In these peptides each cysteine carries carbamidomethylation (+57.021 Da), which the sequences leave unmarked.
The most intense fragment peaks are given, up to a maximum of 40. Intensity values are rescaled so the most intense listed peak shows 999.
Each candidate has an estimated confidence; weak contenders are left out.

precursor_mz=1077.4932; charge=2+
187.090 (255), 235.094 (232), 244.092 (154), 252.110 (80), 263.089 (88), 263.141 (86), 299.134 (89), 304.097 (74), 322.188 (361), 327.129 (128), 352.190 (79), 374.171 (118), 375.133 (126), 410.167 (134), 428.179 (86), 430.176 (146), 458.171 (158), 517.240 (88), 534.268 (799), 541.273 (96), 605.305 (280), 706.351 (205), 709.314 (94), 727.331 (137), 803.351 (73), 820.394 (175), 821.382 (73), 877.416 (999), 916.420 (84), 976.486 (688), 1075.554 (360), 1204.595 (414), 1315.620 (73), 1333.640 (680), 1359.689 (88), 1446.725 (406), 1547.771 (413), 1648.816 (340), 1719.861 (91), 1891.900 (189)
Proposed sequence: MMDGATTLEEVVGNTAPDRF
How sure: confident
Other possibilities: -
Molecular formula: C90H144N24O33S2 | Error: -2.3 ppm | Share of listed intensity explained: 78% | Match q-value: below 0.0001 | Organism: Myxococcus xanthus | Neutral mass: 2152.972 Da
Interpreted peaks:
a2: 235.094
internal DGA: 244.092
b2: 263.089
internal MDG: 304.097
y2: 322.188
internal MDGA: 375.133
y4-NH3: 517.240
y4: 534.268
y5: 605.305
y6: 706.351
y7: 820.394
y8: 877.416
y9: 976.486
y10: 1075.554
y11: 1204.595
y12-H2O: 1315.620
y12: 1333.640
y13: 1446.725
y14: 1547.771
y15: 1648.816
y16: 1719.861
y18: 1891.900

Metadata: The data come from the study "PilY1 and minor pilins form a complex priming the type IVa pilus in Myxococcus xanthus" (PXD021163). The origin of the sample is Myxococcus xanthus DK 1622. Sample details: strain: DK1622 derivative. Protein digestion was performed with trypsin. Instrument: Q Exactive.